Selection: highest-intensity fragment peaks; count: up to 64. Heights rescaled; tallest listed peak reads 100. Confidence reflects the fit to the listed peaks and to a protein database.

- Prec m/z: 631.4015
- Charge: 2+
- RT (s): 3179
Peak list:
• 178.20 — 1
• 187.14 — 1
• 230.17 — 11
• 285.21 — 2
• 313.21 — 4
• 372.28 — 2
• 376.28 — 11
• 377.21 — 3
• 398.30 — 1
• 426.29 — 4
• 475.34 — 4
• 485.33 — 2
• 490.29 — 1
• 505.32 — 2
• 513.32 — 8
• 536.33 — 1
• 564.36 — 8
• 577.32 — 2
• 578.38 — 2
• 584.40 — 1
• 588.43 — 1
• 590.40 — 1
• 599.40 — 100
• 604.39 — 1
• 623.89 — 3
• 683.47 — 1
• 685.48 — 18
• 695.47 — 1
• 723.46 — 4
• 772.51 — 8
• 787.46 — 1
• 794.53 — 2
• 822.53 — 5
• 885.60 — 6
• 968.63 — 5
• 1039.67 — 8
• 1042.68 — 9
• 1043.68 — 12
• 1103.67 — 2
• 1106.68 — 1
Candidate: (+229.16)-M(+15.99)LSPLVK(+229.16)
Confidence: 0.99
Chemical formula: C52[13C]8H106N10[15N]2O14S; Error: +0.3 ppm; Matched intensity: 72%; Order not shown by the fragments: none
Annotated peaks: y1 (376.28); y2 (475.34); y3 (588.43); y4 (685.48); y5 (772.51); y6 (885.60); b1 (377.21); b2 (490.29); b3 (577.32); b5 (787.46); b2-CH4SO (426.29); b3-CH4SO (513.32); b5-CH4SO (723.46); b6-CH4SO (822.53); precursor-CH4SO 2+ (599.40); tag ion (230.17)

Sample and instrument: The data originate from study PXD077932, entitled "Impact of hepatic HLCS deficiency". Organism of origin: Mus musculus. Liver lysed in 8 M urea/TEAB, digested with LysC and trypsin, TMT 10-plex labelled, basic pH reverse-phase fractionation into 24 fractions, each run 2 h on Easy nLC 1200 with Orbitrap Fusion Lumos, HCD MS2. The sample: run type: fraction series; material: liver; genotype: Hlcs floxed; time: 24 h fasted; tmt mix: eGFP-injected control and iCre-injected Hlcs liver knockout; fraction: 11. Protein cleavage by trypsin. Data were collected with HCD fragmentation on Orbitrap Fusion Lumos.